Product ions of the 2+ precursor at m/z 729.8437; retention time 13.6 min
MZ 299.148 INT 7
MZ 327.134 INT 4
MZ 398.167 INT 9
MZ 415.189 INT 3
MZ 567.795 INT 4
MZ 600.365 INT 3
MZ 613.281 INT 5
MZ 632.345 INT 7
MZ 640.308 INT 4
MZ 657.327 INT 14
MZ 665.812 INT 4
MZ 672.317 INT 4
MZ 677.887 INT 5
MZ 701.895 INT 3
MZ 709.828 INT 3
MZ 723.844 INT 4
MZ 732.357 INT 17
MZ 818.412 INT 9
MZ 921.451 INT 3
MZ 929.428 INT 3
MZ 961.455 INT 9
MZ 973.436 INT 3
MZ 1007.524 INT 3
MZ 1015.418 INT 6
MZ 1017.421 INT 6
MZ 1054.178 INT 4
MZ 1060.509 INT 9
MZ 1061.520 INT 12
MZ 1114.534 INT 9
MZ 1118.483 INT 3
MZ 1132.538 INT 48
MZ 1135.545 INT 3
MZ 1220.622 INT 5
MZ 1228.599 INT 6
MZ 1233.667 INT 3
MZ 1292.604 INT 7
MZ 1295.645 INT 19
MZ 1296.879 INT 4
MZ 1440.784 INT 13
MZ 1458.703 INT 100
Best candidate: YYAGWADKYHGK
Certainty: probable, 90%
Other possibilities: none
Modifications: none; Formula: C70H91N17O18; Calculated monoisotopic mass: 1457.6728 Da; Matched intensity: 26%; Bond coverage: 5 of 11; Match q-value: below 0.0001; From protein: Aldehyde dehydrogenase, mitochondrial (ALDH2, P05091); Protein positions: 148-159; Species: Homo sapiens; Measured neutral mass: 1457.673 Da
What each peak is: y10 (1132.538), y9 (1061.520), b3 (398.167), y7 (818.412), y10-H2O (1114.534), y5 (632.345), b2 (327.134), b9 (1118.483)

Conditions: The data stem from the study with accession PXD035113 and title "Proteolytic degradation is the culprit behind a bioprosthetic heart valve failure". The sample derives from Homo sapiens. enzyme=trypsin. For these measurements the instrument was maXis.